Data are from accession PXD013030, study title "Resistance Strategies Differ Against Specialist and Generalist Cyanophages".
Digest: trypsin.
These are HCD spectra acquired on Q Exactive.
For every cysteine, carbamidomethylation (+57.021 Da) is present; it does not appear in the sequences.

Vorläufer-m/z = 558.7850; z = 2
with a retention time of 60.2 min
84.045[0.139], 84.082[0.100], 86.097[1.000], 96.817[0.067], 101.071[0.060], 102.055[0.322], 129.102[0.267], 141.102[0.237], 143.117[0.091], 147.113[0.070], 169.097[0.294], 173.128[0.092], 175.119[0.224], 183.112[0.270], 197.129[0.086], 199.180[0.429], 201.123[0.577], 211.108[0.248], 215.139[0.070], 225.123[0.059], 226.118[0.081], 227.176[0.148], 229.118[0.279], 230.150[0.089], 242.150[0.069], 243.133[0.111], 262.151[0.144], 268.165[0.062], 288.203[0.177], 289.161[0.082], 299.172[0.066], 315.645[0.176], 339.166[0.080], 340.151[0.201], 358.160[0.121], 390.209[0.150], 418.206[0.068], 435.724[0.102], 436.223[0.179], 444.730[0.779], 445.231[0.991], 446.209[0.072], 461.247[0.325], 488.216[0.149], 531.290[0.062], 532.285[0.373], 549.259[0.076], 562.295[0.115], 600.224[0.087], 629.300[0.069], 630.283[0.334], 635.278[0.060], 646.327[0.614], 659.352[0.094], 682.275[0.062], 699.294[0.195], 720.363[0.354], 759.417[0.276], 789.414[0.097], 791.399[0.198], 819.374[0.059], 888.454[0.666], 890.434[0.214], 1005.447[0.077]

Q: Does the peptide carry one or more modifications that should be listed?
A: No modification to report.

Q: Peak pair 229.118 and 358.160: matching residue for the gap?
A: The gap comes to 129.042. The residue that fits is glutamate (E), residue mass 129.043.

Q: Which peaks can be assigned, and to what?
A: y1 +R 175.119, y2 +S 262.151, y3 +Q 390.209, y4 +A 461.247, y5 +A 532.285, y6 +N 646.327, y7 +L 759.417, y8 +E 888.454, y8++ 444.730, b2 +EV 229.118, b3 +E 358.160, y6-NH3 629.300, y8-H2O++ 435.724, b2-H2O 211.108, b3-H2O 340.151, a1 102.055, a2 201.123, internal EL-CO 215.139, internal EL-H2O 225.123, internal EL 243.133, internal LNA 299.172, immonium E-H2O 84.045, immonium L/I 86.097, immonium Q 101.071

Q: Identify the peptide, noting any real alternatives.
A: EVELNAAQSR
Confidence: 99%
Competing matches: -

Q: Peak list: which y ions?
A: y1, y2, y3, y4, y5, y6, y7 and y8.

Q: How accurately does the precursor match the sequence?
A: The m/z should be 558.7858 in theory, so the error is -1.5 ppm.

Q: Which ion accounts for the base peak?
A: m/z 86.097 is labelled immonium L/I, which refers to the immonium ion of leucine or isoleucine.